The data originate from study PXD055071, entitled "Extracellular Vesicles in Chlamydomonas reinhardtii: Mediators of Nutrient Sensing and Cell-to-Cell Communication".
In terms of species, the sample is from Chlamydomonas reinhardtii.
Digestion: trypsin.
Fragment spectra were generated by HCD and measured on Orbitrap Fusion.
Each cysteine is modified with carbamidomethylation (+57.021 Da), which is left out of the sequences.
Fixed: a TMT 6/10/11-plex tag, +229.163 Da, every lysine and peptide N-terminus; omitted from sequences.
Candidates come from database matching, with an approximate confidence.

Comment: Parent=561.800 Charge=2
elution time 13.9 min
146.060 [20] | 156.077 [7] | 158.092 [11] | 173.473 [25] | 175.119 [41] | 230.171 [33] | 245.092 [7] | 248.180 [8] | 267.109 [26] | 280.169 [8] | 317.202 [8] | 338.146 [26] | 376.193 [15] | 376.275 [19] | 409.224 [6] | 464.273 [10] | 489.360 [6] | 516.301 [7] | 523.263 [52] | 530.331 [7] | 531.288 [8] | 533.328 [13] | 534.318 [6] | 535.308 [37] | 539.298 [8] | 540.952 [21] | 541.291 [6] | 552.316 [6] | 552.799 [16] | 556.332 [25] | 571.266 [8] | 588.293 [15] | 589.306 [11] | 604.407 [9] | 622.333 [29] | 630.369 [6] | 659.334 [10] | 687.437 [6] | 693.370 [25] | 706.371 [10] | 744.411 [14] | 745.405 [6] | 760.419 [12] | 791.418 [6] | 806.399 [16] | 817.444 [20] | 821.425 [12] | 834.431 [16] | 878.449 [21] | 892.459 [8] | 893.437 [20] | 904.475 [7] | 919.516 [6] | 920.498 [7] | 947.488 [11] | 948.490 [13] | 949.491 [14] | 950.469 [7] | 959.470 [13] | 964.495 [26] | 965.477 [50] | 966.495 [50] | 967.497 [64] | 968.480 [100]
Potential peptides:
* SFAPQGMR - almost certain, 99%
Mods: only the fixed ones
Elemental formula: C46[13C]4H80N13[15N]O13S
Theoretical neutral mass: 1121.5855 Da
Explained intensity: 23%
Bond coverage: 6 of 7
Protein match: ABC transporter domain-containing protein (CHLRE_07g313250v5, A0A2K3DIH7)
Taxon: Chlamydomonas reinhardtii
Precursor neutral mass: 1121.585 Da
Order taken from the database: P4-Q5
Assigned peaks:
146.060 [20] [unassigned] | 156.077 [7] [unassigned] | 158.092 [11] [y1-NH3] | 173.473 [25] [unassigned] | 175.119 [41] [y1] | 230.171 [33] [cleaved tag] | 245.092 [7] [unassigned] | 248.180 [8] [unassigned] | 267.109 [26] [unassigned] | 280.169 [8] [unassigned] | 317.202 [8] [b1] | 338.146 [26] [unassigned] | 376.193 [15] [unassigned] | 376.275 [19] [unassigned] | 409.224 [6] [unassigned] | 464.273 [10] [b2] | 489.360 [6] [unassigned] | 516.301 [7] [unassigned] | 523.263 [52] [unassigned] | 530.331 [7] [unassigned] | 531.288 [8] [unassigned] | 533.328 [13] [unassigned] | 534.318 [6] [unassigned] | 535.308 [37] [b3] | 539.298 [8] [unassigned] | 540.952 [21] [unassigned] | 541.291 [6] [unassigned] | 552.316 [6] [unassigned] | 552.799 [16] [parent-H2O++] | 556.332 [25] [unassigned] | 571.266 [8] [y5-NH3] | 588.293 [15] [y5] | 589.306 [11] [unassigned] | 604.407 [9] [unassigned] | 622.333 [29] [unassigned] | 630.369 [6] [unassigned] | 659.334 [10] [y6] | 687.437 [6] [unassigned] | 693.370 [25] [unassigned] | 706.371 [10] [unassigned] | 744.411 [14] [unassigned] | 745.405 [6] [unassigned] | 760.419 [12] [b5] | 791.418 [6] [unassigned] | 806.399 [16] [y7] | 817.444 [20] [b6] | 821.425 [12] [unassigned] | 834.431 [16] [unassigned] | 878.449 [21] [unassigned] | 892.459 [8] [unassigned] | 893.437 [20] [unassigned] | 904.475 [7] [unassigned] | 919.516 [6] [unassigned] | 920.498 [7] [unassigned] | 947.488 [11] [unassigned] | 948.490 [13] [b7] | 949.491 [14] [b7 iso1] | 950.469 [7] [unassigned] | 959.470 [13] [unassigned] | 964.495 [26] [unassigned] | 965.477 [50] [unassigned] | 966.495 [50] [unassigned] | 967.497 [64] [unassigned] | 968.480 [100] [unassigned]